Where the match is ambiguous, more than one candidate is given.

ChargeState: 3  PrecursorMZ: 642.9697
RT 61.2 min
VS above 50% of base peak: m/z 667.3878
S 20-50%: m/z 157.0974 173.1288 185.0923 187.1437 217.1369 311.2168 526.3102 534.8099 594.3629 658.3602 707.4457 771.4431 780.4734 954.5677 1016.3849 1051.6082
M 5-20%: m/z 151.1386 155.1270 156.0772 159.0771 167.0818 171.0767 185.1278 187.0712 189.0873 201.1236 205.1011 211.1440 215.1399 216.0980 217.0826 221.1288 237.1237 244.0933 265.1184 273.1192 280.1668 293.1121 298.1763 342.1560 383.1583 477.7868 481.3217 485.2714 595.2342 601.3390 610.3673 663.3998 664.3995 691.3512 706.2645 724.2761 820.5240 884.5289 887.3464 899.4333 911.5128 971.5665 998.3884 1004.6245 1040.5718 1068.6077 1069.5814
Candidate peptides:
1) TGYESGEYEMLGEGLGVK(+8) (0.99)
Mods: a heavy SILAC label on K18
Theoretical neutral mass: 1925.8808 Da
Mass error: +3.4 ppm
Intensity explained: 27%
Bonds covered: 11 of 17
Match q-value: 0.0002
Protein match: Dynactin subunit 2 (DCTN2, Q13561)
Location: 79-96
Measured neutral mass: 1925.887 Da
Stretches of unproven order: T1-G2, Y3-G6, G14-L15, G16-V17
Interpreted peaks: 155.1270: y1, 159.0771: b2, 244.0933: GEG internal, 311.2168: y3, 481.3217: y5, 595.2342: b6, 610.3673: y6, 667.3878: y7, 706.2645: b7-H2O, 724.2761: b7, 780.4734: y8, 887.3464: b8, 911.5128: y9, 998.3884: b9-H2O, 1016.3849: b9

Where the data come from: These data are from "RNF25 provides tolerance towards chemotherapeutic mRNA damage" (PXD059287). Sample origin: Homo sapiens. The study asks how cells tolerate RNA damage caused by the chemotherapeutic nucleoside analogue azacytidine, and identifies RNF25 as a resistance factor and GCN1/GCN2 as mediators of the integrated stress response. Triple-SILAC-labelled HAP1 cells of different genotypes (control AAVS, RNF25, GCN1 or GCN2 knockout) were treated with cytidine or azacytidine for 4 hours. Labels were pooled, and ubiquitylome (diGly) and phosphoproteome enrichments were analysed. Conditions of this sample: strain: HAP1; material: cells; dose: 5 µM; time: 4 hours; extract: diGly (ubiquitin remnant) peptide enrichment. Digestion enzyme: trypsin. Fragmentation by HCD; spectra measured on Q Exactive Plus.